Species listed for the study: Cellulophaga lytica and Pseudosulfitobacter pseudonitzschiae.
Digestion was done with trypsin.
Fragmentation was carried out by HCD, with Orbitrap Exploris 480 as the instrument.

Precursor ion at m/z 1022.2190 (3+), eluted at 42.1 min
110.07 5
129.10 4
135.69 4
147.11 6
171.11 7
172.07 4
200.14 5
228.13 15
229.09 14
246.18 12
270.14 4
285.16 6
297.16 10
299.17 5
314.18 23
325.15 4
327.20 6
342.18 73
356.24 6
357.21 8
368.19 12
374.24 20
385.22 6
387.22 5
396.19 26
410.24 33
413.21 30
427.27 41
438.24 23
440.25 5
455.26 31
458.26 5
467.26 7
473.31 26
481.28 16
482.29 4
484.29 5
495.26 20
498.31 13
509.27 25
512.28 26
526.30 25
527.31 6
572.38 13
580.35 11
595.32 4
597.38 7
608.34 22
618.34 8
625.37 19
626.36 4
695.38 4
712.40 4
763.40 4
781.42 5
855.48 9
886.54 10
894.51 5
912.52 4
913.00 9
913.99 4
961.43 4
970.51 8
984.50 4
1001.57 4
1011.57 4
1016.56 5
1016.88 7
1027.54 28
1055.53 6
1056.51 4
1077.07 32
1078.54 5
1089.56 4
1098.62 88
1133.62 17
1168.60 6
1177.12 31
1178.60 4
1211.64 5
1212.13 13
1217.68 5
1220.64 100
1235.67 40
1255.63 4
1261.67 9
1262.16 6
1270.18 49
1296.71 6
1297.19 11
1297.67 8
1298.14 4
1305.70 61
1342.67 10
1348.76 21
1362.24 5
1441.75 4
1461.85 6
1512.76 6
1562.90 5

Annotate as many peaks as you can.
110.07 (imm H), 129.10 (y1-H2O), 147.11 (y1), 171.11 (b2), 172.07 (int(GN)), 200.14 (a3), 228.13 (b3), 229.09 (int(GGN)), 246.18 (y2), 285.16 (int(GNI)), 299.17 (int(NIA)), 314.18 (a4), 325.15 (b4-NH3), 327.20 (int(LVN)), 342.18 (b4), 357.21 (y3-NH3), 374.24 (y3), 387.22 (int(VSSL)), 427.27 (a5), 438.24 (b5-NH3), 455.26 (b5), 473.31 (y4), 498.31 (a6), 509.27 (b6-NH3), 526.30 (b6), 572.38 (y5), 597.38 (a7), 608.34 (b7-NH3), 618.34 (y11^2), 625.37 (b7), 712.40 (b8), 781.42 (b9-H2O), 855.48 (y15^2), 886.54 (y8), 894.51 (b10-H2O), 912.52 (b10), 913.00 (y16^2), 970.51 (y17^2), 1001.57 (y9), 1027.54 (y18^2), 1077.07 (y19^2), 1098.62 (y10), 1133.62 (y20^2), 1168.60 (y21-NH3^2), 1177.12 (y21^2), 1211.64 (y22-H2O^2), 1212.13 (y22-NH3^2), 1217.68 (y11-H2O), 1220.64 (y22^2), 1235.67 (y11), 1261.67 (y23-NH3^2), 1270.18 (y23^2), 1297.19 (y24-NH3^2), 1305.70 (y24^2), 1348.76 (y12), 1362.24 (y25^2), 1461.85 (y13), 1562.90 (y14)

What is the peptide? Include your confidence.
IGGNIAVSSLVNDDFTILHPDNTVVVQVK
Confidence in the match: 0.99
Could also be: nothing close

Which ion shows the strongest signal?
m/z 1220.64 corresponds to y22^2, i.e. the last 22 residues (SSLVNDDFTILHPDNTVVVQVK), charge 2+.

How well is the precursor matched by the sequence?
The error is +3.6 ppm, given a calculated m/z of 1022.2153.

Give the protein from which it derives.
Large ribosomal subunit protein bL25 (rplY, F0RBH4, Cellulophaga lytica), residues 150 to 178.

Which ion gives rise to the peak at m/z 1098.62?
The identity of the m/z 1098.62 peak is y10: the last 10 residues (PDNTVVVQVK), charge 1+.